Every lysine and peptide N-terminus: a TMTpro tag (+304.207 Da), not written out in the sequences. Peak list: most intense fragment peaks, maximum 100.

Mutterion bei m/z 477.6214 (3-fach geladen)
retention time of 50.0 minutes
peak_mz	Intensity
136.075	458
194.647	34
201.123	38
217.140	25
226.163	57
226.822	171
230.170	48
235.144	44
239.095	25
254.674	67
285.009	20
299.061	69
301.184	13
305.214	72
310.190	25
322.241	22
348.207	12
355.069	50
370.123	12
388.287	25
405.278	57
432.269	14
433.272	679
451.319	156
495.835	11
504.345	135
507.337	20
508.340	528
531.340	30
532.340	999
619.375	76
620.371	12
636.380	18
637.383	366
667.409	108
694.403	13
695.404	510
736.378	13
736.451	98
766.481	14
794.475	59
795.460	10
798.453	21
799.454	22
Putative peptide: QVYVEGK - very high
Mods: only the fixed ones; Molecular formula: C53[13C]14H109N11[15N]4O18; Calculated monoisotopic mass: 1429.8426 Da; Precursor mass error: -0.2 ppm; Intensity explained: 85%; Cleavages seen: 6 of 6; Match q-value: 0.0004; Protein: Single-stranded DNA-binding protein (ssb, Q6MMP4); Protein's organism: Bdellovibrio bacteriovorus; Measured neutral mass: 1429.842 Da
Identified fragments: 451.319 [y1], 226.163 [y1^2], 508.340 [y2], 254.674 [y2^2], 637.383 [y3], 736.451 [y4], 433.272 [b1], 532.340 [b2], 695.404 [b3], 794.475 [b4], 619.375 [y3-18], 310.190 [y3-18^2], 405.278 [a1], 504.345 [a2], 667.409 [a3], 766.481 [a4], 136.075 [Y immonium], 305.214 [whole tag]

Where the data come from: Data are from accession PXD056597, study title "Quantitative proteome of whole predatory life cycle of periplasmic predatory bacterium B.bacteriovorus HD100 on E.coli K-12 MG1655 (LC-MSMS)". Source species: Bdellovibrio bacteriovorus HD100. Sample conditions: strain: HD100 and K-12 MG1655; material: cell pellet; genotype: wild type; medium: Ca/HEPES buffer. Digestion protease: trypsin. These spectra were measured on Orbitrap Fusion Lumos.